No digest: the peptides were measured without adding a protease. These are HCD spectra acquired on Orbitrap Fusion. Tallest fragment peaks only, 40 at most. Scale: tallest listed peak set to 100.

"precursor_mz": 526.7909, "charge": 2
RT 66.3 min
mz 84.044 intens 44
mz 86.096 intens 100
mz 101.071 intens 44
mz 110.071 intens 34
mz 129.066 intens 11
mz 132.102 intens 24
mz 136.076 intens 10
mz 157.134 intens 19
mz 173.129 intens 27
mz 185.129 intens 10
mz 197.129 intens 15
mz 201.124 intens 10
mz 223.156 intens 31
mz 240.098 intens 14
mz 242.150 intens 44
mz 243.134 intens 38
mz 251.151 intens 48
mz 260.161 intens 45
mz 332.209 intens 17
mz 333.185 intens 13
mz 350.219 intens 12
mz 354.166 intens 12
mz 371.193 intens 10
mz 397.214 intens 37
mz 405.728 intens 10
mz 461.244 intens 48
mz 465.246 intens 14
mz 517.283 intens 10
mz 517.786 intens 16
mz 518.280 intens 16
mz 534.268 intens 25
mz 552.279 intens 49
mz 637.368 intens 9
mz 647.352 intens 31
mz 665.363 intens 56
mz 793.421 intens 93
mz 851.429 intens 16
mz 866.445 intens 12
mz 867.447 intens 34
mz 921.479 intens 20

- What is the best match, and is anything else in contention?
  1) HLVDSLQQL | 99%

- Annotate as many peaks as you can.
  84.044: Q-NH3 immonium, 86.096: L/I immonium, 101.071: Q immonium, 110.071: H immonium, 132.102: y1, 173.129: int. SL-CO, 201.124: int. SL, 223.156: a2, 242.150: y2-H2O, 243.134: y2-NH3, 251.151: b2, 260.161: y2, 332.209: b3-H2O, 333.185: b6²⁺, 350.219: b3, 371.193: y3-NH3, 397.214: b7²⁺, 461.244: b8²⁺, 465.246: b4, 517.786: prec-H2O²⁺, 518.280: prec-NH3²⁺, 534.268: b5-H2O, 552.279: b5, 637.368: a6, 647.352: b6-H2O, 665.363: b6, 793.421: b7, 921.479: b8

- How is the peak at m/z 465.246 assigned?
  The ion observed at m/z 465.246 is b4. It represents the first 4 residues (HLVD), charge 1+.

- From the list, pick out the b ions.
  b2, b3, b4, b5, b6, b7 and b8.

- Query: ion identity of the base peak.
  That peak, m/z 86.096, is L/I immonium: the immonium ion of leucine or isoleucine.

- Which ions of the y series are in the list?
  y1 and y2.